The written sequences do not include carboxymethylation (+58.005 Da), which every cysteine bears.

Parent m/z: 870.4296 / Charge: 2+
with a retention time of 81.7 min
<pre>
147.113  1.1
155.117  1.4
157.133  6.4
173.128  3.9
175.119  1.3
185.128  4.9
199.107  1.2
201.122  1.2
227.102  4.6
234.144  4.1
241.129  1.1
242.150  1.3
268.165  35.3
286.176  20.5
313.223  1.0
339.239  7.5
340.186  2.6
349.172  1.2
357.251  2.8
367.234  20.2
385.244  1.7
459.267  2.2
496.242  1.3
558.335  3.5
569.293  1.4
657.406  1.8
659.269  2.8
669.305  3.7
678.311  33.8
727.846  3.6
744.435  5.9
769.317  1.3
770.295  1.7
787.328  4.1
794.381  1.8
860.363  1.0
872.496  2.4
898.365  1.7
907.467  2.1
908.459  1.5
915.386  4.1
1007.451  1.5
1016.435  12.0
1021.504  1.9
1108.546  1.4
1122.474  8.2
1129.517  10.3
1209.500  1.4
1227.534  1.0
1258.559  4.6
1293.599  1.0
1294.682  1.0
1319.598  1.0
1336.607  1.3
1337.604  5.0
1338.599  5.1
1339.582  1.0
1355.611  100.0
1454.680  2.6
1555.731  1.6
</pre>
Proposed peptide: ALTVPELTQQM[+31.9898]FDSK
Posterior probability: 0.90
Modifications: dioxidation on M11
Calculated monoisotopic mass: 1738.8448 Da
Intensity explained: 85%
Residues whose order the peaks leave open: A1-L2
What each peak is:
y1: 147.113
y2: 234.144
y3: 349.172
y4: 496.242
y5: 659.269
y6: 787.328
y7: 915.386
y8: 1016.435
y9: 1129.517
y10: 1258.559
y11: 1355.611
y11++: 678.311
y12: 1454.680
y12++: 727.846
y13: 1555.731
b2: 185.128
b3: 286.176
b4: 385.244
y6-H2O: 769.317
y6-NH3: 770.295
y7-NH3: 898.365
y11-H2O: 1337.604
y11-H2O++: 669.305
b3-H2O: 268.165
b4-H2O: 367.234
a2: 157.133
a4: 357.251
internal-TV-CO: 173.128
internal-PE-CO: 199.107
internal-TV: 201.122
internal-PE: 227.102
internal-PEL: 340.186
internal-PELTQ: 569.293
y11-H2O isotope: 1338.599

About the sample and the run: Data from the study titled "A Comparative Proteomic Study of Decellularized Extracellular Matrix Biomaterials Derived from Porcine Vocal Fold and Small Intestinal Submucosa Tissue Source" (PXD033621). Species sampled: Sus scrofa. Enzyme used for proteolysis: trypsin. For these measurements the instrument was Orbitrap Fusion.